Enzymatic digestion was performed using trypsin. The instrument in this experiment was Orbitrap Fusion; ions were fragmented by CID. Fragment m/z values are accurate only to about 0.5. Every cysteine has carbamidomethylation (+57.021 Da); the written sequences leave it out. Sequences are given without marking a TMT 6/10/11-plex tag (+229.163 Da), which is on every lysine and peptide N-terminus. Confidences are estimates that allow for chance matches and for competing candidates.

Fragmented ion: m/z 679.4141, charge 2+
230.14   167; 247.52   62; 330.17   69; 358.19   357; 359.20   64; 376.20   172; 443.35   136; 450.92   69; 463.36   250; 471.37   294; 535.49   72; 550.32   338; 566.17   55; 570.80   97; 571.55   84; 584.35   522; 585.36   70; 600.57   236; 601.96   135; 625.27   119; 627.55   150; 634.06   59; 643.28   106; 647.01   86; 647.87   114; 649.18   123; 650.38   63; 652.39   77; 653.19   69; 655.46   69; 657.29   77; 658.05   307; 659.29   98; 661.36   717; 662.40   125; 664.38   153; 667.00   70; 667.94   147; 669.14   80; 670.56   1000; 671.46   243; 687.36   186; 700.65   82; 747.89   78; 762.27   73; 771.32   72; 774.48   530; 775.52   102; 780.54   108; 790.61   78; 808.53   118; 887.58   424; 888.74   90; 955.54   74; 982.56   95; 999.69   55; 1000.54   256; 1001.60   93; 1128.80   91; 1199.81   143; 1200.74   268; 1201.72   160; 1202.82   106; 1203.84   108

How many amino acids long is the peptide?
8 residues in total.

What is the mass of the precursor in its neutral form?
It is 1356.814 Da, since (m/z − 1.00728) × 2 gives that value.

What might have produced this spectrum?
QIISHSSK
ID confidence: confident

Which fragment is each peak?
330.17 = a1; 358.19 = b1; 376.20 = y1; 443.35 = a2; 463.36 = y2; 471.37 = b2; 550.32 = y3; 584.35 = b3; 585.36 = b3 isotope; 670.56 = p-H2O^2+; 687.36 = y4; 774.48 = y5; 775.52 = y5 isotope; 808.53 = b5; 887.58 = y6; 888.74 = y6 isotope; 982.56 = b7; 1000.54 = y7; 1001.60 = y7 isotope

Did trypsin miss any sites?
None were missed.

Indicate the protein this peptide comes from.
Rab3 GTPase-activating protein catalytic subunit (RAB3GAP1, Q15042), residues 810 to 817.